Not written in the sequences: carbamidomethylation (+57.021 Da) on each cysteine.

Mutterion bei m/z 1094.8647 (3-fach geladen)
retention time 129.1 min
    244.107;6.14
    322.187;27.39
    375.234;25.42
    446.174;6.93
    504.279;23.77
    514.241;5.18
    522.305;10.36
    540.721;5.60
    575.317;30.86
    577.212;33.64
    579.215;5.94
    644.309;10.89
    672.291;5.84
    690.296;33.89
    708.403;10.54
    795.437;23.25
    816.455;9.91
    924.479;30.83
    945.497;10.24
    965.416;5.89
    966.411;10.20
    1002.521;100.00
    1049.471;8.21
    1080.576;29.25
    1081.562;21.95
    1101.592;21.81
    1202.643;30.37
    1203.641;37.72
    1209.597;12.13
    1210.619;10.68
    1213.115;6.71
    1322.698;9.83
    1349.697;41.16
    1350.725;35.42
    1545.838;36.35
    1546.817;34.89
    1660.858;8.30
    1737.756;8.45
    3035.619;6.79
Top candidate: GADMAMIFQEPMTSLNPVFTVGEQIAESIR (90%)
PTMs: none
Calculated monoisotopic mass: 3281.5771 Da
Mass error: -1.5 ppm
Matched intensity: 60%
Backbone bonds with an ion: 14 of 29
Taxon: Escherichia coli
Observed mass: 3281.572 Da
Ion assignments: y3 (375.234), y4 (504.279), y5 (575.317), y7 (816.455), y8 (945.497), y9 (1002.521), y10 (1101.592), y11 (1202.643), y12 (1349.697), y14 (1545.838), b5 (446.174), b6 (577.212), b7 (690.296), b9 (965.416), b16 (1737.756), b7-H2O (672.291), internal-PMTSLN (644.309), y11 isotope (1203.641)

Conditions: The study's record names Escherichia coli and Bacillus subtilis subsp. subtilis 6051-HGW. The sample: strain: K12; material: cells; medium: M9 minimal medium with glucose; treatment: glucose-2-13C labeling; dose: 0% 13C2 glucose (natural abundance). Digestion: trypsin. The spectra come from Q Exactive Plus, and fragmentation was by HCD.